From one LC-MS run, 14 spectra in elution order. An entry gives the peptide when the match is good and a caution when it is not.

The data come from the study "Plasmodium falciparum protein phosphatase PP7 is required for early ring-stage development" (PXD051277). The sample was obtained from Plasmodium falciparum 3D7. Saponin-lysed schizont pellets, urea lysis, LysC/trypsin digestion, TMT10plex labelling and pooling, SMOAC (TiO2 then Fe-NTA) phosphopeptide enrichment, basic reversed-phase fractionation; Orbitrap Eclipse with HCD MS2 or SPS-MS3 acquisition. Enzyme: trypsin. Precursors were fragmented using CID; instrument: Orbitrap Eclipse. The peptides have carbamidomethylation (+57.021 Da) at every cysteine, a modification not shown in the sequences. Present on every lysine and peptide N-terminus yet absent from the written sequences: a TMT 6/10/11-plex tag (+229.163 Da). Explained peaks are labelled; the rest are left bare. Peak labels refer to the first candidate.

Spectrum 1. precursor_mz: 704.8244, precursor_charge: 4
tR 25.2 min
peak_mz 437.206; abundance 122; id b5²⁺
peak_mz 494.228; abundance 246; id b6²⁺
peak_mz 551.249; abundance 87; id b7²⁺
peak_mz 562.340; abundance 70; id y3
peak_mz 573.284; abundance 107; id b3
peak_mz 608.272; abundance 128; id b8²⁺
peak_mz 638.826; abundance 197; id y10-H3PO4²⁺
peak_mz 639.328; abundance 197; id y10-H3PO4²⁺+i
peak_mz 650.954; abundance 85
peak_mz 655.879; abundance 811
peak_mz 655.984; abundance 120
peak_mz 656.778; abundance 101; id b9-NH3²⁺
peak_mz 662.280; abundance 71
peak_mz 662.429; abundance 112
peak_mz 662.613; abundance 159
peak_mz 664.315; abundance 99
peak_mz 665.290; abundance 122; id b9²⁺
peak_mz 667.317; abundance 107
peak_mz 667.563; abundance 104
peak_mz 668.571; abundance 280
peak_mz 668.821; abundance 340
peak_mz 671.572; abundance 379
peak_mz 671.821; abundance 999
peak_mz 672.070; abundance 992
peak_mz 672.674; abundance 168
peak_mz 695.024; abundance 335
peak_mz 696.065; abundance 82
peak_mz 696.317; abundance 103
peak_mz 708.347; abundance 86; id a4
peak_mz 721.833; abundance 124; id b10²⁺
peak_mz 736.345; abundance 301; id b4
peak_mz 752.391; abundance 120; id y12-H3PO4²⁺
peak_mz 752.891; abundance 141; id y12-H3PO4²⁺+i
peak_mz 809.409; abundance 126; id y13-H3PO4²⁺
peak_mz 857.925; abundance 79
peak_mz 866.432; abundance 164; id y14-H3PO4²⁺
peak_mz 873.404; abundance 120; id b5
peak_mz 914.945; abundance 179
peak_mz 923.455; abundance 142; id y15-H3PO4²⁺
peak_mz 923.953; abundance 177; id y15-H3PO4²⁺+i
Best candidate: DNNYHNNNNINNSSS[+79.9663]SRGEK
Estimated confidence: very low, 25%
Next best: DNNYHNNNNINNSSSS[+79.9663]RGEK (very low, 25%); DNNYHNNNNINNS[+79.9663]SSSRGEK (very low, 20%); DNNYHNNNNINNSS[+79.9663]SSRGEK (very low, 15%)

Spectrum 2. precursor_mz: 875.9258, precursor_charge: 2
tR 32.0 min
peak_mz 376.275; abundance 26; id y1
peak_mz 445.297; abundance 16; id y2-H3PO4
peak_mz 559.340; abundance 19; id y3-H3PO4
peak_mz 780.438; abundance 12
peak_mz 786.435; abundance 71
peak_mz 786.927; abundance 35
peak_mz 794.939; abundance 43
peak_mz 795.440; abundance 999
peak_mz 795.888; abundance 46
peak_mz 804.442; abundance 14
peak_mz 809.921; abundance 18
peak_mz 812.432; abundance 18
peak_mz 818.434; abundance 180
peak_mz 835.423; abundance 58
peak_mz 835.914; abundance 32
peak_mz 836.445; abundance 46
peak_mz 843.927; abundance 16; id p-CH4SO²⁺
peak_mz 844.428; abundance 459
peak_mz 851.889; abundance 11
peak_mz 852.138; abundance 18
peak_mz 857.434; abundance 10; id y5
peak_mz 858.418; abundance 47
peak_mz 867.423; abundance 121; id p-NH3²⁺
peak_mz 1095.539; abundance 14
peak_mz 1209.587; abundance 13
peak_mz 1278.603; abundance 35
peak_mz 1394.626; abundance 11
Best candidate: QSSM[+15.9949]TNSINS[+79.9663]K
Estimated confidence: medium, 75%
Next best: QSSM[+15.9949]TNS[+79.9663]INSK (very low, 10%); none of these (very low, 15%)

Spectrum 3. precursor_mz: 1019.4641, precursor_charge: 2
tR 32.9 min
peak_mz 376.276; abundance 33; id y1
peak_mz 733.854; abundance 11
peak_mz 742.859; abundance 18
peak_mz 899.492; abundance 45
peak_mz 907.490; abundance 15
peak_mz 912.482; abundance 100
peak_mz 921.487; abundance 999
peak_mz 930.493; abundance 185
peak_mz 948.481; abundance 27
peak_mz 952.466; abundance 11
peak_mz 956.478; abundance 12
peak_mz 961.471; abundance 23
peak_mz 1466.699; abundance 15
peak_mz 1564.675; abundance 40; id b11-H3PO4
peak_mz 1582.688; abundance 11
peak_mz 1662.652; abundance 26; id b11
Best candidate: SNS[+79.9663]RYGSYS[+79.9663]RDK
Estimated confidence: very low, 15%
Next best: S[+79.9663]NSRYGSYS[+79.9663]RDK (very low, 10%); SNS[+79.9663]RYGS[+79.9663]YSRDK (very low, 10%); S[+79.9663]NSRYGS[+79.9663]YSRDK (very low, 10%); none of these (low, 55%)

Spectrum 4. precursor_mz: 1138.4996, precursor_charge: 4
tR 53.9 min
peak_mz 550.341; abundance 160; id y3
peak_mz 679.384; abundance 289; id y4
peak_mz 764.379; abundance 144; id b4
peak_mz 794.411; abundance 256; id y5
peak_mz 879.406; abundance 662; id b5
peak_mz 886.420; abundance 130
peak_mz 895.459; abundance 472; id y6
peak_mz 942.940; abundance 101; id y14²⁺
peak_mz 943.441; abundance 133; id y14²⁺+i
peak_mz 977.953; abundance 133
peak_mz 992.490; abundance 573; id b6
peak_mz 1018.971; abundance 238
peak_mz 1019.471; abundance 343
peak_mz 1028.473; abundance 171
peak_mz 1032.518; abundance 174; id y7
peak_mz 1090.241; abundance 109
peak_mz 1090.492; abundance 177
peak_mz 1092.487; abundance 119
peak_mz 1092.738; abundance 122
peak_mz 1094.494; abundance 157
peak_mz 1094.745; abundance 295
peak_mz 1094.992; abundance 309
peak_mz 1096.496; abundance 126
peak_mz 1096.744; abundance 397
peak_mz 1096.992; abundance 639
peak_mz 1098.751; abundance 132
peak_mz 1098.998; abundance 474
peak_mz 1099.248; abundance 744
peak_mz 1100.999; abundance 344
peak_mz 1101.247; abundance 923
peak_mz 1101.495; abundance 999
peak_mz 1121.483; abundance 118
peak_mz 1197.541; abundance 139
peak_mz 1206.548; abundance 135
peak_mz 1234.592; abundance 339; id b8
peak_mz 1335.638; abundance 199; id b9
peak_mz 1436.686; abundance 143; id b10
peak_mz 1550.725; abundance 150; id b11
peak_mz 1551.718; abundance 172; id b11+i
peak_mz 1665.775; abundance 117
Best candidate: EQNYDINQTTNNNTYNNQTS[+79.9663]NHMNENLHTDESSK
Estimated confidence: very low, 35%
Next best: EQNYDINQTTNNNT[+79.9663]YNNQTSNHMNENLHTDESSK (very low, 25%); EQNYDINQTTNNNTY[+79.9663]NNQTSNHMNENLHTDESSK (very low, 15%); EQNYDINQTTNNNTYNNQT[+79.9663]SNHMNENLHTDESSK (very low, 15%); none of these (very low, 10%)

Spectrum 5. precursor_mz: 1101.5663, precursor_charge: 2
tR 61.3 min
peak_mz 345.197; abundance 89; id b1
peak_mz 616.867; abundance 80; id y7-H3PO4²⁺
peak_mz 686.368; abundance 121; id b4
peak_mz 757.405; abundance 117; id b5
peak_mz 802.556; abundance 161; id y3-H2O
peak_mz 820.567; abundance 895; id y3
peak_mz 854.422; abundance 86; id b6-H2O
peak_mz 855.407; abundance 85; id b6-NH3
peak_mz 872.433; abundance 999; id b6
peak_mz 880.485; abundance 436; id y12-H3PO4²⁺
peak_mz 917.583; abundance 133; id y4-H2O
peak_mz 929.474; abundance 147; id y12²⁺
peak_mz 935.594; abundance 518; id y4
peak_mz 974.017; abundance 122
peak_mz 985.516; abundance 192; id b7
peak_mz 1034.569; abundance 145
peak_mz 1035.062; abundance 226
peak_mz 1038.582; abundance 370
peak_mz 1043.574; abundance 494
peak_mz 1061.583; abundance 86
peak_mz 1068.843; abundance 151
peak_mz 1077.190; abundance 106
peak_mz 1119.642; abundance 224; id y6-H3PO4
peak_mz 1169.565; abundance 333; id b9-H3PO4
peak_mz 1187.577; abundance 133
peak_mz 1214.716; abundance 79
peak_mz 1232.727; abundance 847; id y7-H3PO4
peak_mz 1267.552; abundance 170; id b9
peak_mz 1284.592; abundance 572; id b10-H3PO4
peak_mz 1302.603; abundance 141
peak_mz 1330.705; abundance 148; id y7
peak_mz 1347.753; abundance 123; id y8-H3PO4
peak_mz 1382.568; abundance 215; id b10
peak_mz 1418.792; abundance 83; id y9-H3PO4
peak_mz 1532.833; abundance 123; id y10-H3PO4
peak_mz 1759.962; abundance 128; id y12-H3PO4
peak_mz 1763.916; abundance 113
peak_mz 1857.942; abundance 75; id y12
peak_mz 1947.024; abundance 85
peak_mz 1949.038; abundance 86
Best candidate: DNINADLS[+79.9663]DDSKK
Estimated confidence: high, 98%
PTMs: phosphorylation on S8 | Formula: C81[13C]12H156N20[15N]3O35P | Order not shown by the fragments: N2-N4, S8-D9, S11-K13

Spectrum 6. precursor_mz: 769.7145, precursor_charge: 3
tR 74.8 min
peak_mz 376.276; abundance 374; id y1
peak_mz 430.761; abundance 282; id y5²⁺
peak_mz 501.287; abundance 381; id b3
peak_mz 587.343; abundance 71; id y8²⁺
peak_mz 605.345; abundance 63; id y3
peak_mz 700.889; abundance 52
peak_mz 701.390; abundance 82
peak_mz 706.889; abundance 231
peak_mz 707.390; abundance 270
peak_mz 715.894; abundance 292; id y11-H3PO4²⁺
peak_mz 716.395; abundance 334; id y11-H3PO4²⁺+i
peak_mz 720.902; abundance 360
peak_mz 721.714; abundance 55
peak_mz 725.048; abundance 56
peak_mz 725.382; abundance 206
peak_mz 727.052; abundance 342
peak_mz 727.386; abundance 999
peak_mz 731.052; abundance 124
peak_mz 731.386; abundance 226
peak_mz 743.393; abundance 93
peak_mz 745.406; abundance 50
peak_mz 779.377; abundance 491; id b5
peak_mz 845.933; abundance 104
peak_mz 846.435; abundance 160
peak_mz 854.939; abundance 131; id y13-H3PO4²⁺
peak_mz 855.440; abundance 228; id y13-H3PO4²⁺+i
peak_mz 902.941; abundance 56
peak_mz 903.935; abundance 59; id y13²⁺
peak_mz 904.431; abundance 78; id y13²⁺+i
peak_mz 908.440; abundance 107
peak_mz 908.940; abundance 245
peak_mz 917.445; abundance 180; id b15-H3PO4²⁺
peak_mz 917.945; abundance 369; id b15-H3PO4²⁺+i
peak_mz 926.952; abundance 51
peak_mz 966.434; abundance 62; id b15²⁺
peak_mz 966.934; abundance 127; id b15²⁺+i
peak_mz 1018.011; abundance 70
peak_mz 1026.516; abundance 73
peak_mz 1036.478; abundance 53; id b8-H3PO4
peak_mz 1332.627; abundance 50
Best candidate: GVDYDTS[+79.9663]SVVDRVNDK
Estimated confidence: low, 45%
Next best: GVDYDTSS[+79.9663]VVDRVNDK (very low, 30%); GVDYDT[+79.9663]SSVVDRVNDK (very low, 10%)

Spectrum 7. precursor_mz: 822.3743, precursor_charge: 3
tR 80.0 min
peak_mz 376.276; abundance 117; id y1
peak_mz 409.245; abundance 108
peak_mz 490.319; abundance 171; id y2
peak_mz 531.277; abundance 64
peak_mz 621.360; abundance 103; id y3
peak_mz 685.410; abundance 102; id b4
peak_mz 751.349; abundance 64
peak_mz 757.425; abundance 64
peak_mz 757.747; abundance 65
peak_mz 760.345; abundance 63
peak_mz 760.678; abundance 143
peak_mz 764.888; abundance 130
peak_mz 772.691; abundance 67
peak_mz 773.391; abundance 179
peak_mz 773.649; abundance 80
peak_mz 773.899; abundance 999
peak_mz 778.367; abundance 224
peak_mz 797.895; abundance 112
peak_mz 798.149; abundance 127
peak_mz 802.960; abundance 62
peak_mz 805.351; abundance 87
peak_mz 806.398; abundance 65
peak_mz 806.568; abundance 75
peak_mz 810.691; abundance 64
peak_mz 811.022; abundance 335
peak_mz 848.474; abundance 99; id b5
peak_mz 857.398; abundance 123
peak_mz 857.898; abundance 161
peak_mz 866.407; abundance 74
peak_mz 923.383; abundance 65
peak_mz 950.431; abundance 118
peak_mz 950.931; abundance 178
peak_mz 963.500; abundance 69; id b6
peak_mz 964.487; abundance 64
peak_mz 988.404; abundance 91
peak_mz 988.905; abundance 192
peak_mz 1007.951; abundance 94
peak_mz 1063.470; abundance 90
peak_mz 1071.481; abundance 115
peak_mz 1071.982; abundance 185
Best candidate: LNEVYDNQS[+79.9663]EDNNMNK
Estimated confidence: fairly high, 90%
PTMs: phosphorylation on S9 | Formula: C93[13C]8H160N25[15N]2O40PS | Order not shown by the fragments: L1-V4, N7-N13

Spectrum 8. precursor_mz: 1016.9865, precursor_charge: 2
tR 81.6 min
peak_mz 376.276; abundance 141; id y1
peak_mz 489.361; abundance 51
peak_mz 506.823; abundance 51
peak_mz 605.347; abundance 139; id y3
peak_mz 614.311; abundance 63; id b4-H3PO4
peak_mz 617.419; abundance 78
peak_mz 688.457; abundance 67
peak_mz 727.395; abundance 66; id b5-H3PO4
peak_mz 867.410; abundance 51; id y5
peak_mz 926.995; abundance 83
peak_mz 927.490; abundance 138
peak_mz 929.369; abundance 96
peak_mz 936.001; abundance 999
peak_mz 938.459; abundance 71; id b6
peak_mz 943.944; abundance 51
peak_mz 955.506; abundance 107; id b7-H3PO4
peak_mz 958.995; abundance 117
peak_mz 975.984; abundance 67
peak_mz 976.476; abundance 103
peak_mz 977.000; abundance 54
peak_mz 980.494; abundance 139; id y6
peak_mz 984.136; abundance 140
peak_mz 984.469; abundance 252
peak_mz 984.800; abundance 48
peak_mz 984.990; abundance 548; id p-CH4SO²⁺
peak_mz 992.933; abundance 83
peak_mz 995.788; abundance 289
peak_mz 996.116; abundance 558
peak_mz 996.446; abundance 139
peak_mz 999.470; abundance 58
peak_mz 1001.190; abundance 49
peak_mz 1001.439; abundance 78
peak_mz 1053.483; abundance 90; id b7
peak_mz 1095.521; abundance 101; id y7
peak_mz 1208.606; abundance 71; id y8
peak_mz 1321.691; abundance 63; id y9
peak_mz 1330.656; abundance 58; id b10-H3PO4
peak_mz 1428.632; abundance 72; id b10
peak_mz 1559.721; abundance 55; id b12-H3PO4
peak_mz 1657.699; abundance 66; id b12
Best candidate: NSNS[+79.9663]IIDIM[+15.9949]DNDK
Estimated confidence: medium, 70%
Next best: NS[+79.9663]NSIIDIM[+15.9949]DNDK (very low, 30%)

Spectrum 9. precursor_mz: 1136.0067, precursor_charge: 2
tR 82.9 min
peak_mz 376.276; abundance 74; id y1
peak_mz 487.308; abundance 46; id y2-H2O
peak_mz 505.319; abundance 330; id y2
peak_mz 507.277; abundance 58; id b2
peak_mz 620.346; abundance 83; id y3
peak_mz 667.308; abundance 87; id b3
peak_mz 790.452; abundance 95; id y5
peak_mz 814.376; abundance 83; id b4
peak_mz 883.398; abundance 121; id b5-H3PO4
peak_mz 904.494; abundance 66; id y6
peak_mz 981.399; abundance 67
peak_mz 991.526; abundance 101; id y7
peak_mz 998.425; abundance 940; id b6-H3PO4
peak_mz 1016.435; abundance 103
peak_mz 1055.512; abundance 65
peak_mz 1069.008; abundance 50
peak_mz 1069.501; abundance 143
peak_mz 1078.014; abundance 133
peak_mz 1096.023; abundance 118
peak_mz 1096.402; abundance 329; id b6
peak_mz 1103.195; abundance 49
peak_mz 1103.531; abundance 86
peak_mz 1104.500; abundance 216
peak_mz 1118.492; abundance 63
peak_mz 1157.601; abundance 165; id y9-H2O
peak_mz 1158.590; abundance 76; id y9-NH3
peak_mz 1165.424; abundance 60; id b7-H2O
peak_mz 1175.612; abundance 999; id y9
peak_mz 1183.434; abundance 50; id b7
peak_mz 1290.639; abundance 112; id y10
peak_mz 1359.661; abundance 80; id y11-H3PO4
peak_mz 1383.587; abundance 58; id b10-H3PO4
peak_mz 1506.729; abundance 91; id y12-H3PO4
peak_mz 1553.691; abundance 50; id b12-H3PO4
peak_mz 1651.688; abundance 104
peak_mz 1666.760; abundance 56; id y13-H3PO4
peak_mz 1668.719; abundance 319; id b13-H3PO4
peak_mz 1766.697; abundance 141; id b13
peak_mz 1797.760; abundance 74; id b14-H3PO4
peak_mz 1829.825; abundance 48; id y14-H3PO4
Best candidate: NYCFS[+79.9663]DSPSNGIDEK
Estimated confidence: high, 99%
PTMs: phosphorylation on S5 | Formula: C88[13C]8H146N21[15N]2O36PS | Order not shown by the fragments: N1-Y2, G11-I12

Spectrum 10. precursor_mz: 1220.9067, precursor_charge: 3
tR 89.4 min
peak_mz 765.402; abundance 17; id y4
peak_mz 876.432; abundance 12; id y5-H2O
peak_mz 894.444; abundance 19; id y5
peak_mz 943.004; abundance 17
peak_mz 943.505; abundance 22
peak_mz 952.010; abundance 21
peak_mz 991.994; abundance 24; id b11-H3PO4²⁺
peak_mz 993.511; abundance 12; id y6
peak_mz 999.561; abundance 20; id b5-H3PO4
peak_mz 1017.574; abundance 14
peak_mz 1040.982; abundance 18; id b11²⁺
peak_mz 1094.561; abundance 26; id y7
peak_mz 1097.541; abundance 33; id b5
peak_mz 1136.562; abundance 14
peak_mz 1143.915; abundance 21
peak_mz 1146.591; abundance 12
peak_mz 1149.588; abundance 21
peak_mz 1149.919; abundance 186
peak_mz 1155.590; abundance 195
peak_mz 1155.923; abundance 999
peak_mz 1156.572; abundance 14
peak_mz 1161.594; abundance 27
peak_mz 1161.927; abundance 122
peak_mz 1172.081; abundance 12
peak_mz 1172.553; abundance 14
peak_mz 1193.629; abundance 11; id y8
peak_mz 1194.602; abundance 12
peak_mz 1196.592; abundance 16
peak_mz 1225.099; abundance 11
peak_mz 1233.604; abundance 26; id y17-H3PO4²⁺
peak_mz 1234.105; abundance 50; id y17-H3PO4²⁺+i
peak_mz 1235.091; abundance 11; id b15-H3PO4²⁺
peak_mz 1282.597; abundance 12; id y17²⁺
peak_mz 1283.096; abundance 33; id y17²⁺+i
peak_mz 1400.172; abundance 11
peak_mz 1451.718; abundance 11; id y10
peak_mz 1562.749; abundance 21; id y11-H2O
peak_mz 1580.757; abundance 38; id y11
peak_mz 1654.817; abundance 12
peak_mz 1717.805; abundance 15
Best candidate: NKNS[+79.9663]DKS[+79.9663]ETNDEEEVTVEMEEK
Estimated confidence: low, 60%
Next best: NKNS[+79.9663]DKSET[+79.9663]NDEEEVTVEMEEK (very low, 25%); none of these (very low, 15%)

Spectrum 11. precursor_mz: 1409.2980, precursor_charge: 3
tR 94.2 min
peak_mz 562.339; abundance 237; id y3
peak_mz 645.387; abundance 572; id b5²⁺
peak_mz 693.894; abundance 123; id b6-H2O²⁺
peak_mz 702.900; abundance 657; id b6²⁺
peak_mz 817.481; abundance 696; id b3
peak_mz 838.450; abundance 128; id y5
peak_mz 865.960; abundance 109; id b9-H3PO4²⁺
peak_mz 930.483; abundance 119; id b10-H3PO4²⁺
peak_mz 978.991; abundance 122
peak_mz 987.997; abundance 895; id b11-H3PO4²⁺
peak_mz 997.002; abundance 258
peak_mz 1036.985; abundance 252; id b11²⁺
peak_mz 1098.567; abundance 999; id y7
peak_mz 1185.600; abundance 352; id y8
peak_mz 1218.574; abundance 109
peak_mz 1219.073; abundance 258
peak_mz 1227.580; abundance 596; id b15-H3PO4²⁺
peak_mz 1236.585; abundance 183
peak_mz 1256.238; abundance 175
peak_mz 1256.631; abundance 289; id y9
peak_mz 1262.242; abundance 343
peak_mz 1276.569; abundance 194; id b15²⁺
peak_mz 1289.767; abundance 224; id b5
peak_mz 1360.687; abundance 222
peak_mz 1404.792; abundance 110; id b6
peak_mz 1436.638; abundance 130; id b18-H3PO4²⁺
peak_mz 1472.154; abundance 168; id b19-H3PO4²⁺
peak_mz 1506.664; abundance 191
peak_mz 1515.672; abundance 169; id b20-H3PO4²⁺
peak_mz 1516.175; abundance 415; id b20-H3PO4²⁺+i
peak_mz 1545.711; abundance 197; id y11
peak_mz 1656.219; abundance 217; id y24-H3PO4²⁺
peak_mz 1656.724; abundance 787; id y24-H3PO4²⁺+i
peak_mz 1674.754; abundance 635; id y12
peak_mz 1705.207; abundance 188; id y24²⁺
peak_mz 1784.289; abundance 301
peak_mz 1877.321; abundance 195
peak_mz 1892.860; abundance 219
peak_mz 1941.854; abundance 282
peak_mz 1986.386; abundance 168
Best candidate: DKDKDDEQS[+79.9663]EDSNYDECEASPYFEGEK
Estimated confidence: high, 99%
PTMs: phosphorylation on S9 | Formula: C164[13C]16H270N37[15N]4O71PS | Order not shown by the fragments: D1-D3, K4-D5, E7-D11, S12-D15, C17-E18, P21-Y22, F23-E24, G25-K27

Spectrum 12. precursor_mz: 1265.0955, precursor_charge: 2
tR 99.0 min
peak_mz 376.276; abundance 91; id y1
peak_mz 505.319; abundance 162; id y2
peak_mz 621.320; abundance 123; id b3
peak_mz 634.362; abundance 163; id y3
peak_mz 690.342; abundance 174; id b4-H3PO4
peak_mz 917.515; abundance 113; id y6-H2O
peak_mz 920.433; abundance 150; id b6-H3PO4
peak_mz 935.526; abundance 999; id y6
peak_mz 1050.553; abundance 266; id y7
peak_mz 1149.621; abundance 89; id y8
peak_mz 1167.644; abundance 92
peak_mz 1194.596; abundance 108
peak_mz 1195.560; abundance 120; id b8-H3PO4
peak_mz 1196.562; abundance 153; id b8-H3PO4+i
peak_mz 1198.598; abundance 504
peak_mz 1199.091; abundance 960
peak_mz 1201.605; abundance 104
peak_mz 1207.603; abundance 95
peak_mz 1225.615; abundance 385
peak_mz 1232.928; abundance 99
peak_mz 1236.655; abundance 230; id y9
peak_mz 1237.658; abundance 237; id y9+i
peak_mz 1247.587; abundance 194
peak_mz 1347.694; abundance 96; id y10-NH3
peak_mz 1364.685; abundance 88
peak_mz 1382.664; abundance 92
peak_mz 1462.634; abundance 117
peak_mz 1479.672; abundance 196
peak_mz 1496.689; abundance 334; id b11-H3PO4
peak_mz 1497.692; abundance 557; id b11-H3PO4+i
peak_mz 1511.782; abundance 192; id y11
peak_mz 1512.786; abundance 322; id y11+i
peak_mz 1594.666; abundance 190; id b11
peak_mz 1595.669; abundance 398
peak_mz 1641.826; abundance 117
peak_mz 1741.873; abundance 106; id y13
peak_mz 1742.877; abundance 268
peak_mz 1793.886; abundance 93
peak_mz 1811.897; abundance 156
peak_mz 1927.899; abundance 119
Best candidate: YNNS[+79.9663]TEFQSVDSTIEEK
Estimated confidence: fairly high, 95%
PTMs: phosphorylation on S4 | Formula: C100[13C]8H168N23[15N]2O42P | Order not shown by the fragments: Y1-N3, T5-E6, F7-Q8, S12-I14

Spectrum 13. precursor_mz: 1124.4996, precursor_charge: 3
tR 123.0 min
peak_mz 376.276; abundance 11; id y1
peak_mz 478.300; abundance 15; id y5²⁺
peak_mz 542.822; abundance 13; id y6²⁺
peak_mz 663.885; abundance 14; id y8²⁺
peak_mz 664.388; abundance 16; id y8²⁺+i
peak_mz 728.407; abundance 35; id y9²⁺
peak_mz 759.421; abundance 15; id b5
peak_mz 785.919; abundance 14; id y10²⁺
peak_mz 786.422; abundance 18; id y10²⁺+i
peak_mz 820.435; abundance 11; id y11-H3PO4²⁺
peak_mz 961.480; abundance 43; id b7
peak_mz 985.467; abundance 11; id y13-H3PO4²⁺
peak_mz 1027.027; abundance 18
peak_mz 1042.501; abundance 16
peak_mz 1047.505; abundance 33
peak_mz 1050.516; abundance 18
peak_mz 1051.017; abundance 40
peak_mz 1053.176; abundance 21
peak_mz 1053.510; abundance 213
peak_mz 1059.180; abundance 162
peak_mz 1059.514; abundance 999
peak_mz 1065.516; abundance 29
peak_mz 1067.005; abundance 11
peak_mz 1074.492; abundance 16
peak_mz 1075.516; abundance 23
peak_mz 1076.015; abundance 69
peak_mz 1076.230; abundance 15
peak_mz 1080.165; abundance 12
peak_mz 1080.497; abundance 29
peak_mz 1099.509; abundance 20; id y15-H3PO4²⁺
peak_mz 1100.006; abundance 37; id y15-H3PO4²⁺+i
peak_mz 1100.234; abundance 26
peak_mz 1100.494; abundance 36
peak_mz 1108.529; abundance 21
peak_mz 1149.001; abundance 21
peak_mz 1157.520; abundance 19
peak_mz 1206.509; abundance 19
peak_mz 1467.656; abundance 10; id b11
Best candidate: TNNSLSDDNNYS[+79.9663]S[+79.9663]DELEEFYLRK
Estimated confidence: fairly high, 90%
PTMs: phosphorylation on S12 and phosphorylation on S13 | Formula: C132[13C]8H215N33[15N]2O57P2 | Order not shown by the fragments: T1-L5, S6-D7, D8-Y11, L16-E17, F19-R22

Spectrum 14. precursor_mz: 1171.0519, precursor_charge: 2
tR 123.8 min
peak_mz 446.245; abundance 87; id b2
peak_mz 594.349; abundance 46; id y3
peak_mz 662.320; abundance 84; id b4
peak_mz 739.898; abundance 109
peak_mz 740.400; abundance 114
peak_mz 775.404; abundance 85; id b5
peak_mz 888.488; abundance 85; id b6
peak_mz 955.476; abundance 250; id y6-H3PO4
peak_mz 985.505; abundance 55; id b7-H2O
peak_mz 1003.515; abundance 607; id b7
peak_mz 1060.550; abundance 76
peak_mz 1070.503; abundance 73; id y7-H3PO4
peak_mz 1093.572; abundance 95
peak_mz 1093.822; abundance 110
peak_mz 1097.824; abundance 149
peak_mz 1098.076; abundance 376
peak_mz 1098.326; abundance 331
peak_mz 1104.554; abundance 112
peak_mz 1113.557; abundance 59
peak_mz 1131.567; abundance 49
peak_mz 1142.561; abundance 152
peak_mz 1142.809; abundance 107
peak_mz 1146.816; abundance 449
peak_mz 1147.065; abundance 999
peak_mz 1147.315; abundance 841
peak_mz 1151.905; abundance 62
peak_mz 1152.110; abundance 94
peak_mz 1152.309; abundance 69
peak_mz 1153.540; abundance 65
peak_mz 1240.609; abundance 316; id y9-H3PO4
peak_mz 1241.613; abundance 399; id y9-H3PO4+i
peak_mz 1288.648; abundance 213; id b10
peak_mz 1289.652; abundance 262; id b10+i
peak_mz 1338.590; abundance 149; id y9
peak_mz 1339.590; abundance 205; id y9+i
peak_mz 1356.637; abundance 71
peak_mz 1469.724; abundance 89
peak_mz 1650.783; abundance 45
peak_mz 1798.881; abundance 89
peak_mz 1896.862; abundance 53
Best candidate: TDSEILDGLDYS[+79.9663]EMSK
Estimated confidence: fairly high, 90%
Next best: TDSEILDGLDYSEMS[+79.9663]K (very low, 5%)
PTMs: phosphorylation on S12 | Formula: C91[13C]8H160N19[15N]2O39PS | Order not shown by the fragments: T1-D2, S3-E4, G8-D10, Y11-E13, M14-K16